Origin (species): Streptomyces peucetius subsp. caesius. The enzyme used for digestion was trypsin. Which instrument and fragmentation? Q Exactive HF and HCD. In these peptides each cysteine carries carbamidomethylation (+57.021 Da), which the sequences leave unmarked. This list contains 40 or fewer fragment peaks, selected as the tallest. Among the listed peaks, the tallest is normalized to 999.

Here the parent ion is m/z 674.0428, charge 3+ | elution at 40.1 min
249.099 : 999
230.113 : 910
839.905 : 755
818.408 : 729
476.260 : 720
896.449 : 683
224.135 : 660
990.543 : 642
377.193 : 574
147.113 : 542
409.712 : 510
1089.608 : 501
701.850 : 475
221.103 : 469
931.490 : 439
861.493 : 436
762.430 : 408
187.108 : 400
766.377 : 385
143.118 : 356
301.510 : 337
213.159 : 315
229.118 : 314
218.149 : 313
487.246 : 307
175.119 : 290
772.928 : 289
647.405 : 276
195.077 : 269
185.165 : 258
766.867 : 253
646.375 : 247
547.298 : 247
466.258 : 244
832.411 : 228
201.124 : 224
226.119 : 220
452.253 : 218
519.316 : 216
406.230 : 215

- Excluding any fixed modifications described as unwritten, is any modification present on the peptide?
  Yes; cyclisation to pyroglutamate on the N-terminus.

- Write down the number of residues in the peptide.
  19 amino acid residues.

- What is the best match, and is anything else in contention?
  [Gln->pyro-Glu]-QHKVAVGDIVEVDKISTAK
Confidence in the match: 99%

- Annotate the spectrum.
  249.099 → b2
818.408 → b8
476.260 → b4
990.543 → y9
377.193 → b3
147.113 → y1
409.712 → b8 2+
1089.608 → y10
221.103 → a2
931.490 → b9
861.493 → y8
762.430 → y7
213.159 → internal IV
229.118 → internal DI
218.149 → y2
772.928 → y15 2+
647.405 → y6
185.165 → internal IV-CO
646.375 → b6
547.298 → b5
466.258 → b9 2+
201.124 → y2-NH3
519.316 → y5
406.230 → y4

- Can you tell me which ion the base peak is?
  The ion observed at m/z 249.099 is b2. It represents the first 2 residues (QH), charge 1+.

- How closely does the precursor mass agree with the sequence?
  The calculated m/z is 674.0406, so the error is +3.2 ppm.

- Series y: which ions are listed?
  y1, y2, y4, y5, y6, y7, y8, y9, y10 and y15.

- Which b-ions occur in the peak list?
  b2, b3, b4, b5, b6, b8 and b9.